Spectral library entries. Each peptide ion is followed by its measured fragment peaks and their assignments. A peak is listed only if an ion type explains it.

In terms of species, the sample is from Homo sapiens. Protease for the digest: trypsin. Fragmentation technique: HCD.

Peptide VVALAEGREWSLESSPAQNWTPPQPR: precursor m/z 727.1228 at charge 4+
141.103	3 = int PA-CO
157.134	3 = int AL-CO
159.092	20 = Imm-W
169.098	4 = int PA
171.113	3 = int VA
171.150	23 = a2
173.129	4 = int SL-CO
175.120	5 = y1
185.129	3 = int AL
199.145	19 = b2
201.124	3 = int SL
226.120	3 = int PQ
243.110	2 = int QN
243.135	2 = int LE
249.146	3 = y4(2+)
255.146	3 = y2-NH3
270.182	14 = b3
272.172	13 = y2
297.157	10 = int PAQ
297.673	17 = y5(2+)
301.131	3 = int NW
323.173	4 = int PPQ
355.273	2 = a4
383.204	1 = y3-NH3
383.266	1 = b4
411.201	6 = int PAQN
497.285	17 = y4
577.315	5 = y5-NH3
594.338	100 = y5
597.279	2 = int PAQNW
695.387	35 = y6
881.470	7 = y7
925.511	2 = b9
995.513	8 = y8
1111.586	3 = b10
1123.581	2 = y9
1180.604	3 = b11-H2O
1198.624	4 = b11
1311.708	3 = b12
Confidence: very high

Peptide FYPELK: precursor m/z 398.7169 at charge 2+
120.081	90 = Imm-F
129.103	24 = y1-H2O
130.087	4 = y1-NH3
136.076	100 = Imm-Y
147.113	14 = y1
199.108	15 = int PE-CO
227.103	45 = int PE
242.186	4 = y2-H2O
260.197	47 = y2
283.145	75 = a2
340.187	22 = int PEL
371.229	13 = y3-H2O
389.240	7 = y3
486.293	83 = y4
649.358	7 = y5
Confidence: very high